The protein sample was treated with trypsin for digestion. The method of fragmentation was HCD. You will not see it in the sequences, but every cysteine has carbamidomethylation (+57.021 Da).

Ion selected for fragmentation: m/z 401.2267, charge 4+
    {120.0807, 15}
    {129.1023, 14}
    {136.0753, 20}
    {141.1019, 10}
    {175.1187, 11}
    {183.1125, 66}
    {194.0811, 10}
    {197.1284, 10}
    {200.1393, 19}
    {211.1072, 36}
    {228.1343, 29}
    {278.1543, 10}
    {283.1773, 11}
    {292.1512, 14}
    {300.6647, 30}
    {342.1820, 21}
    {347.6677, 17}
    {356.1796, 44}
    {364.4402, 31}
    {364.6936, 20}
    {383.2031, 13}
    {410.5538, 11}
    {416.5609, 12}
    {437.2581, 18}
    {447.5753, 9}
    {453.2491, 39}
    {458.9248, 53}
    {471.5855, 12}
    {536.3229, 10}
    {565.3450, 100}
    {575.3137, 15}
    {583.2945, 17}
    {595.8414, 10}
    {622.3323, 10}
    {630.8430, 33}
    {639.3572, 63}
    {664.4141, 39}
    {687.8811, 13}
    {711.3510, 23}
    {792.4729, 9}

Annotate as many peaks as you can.
565.3450  y4
283.1773  y4^2
664.4141  y5 +V
792.4729  y6 +Q
595.8414  y9^2 +RNQ
639.3572  y10^2 +S
687.8811  y11^2 +P
458.9248  y11^3
228.1343  b2 +LN
129.1023  y1-18
630.8430  y10-17^2
211.1072  b2-17
200.1393  a2
583.2945  int PSRNQ
711.3510  int PSRNQQ
136.0753  immonium Y

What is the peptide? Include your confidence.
{"LNPSRNQQVYVRK": "almost certain"}

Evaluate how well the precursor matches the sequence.
Computed m/z 401.2272, giving -1.3 ppm error.

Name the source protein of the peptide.
WASP family, member 3 (Wasf3, A0A571BF78, Mus musculus), residues 24 to 36.

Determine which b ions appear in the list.
b2.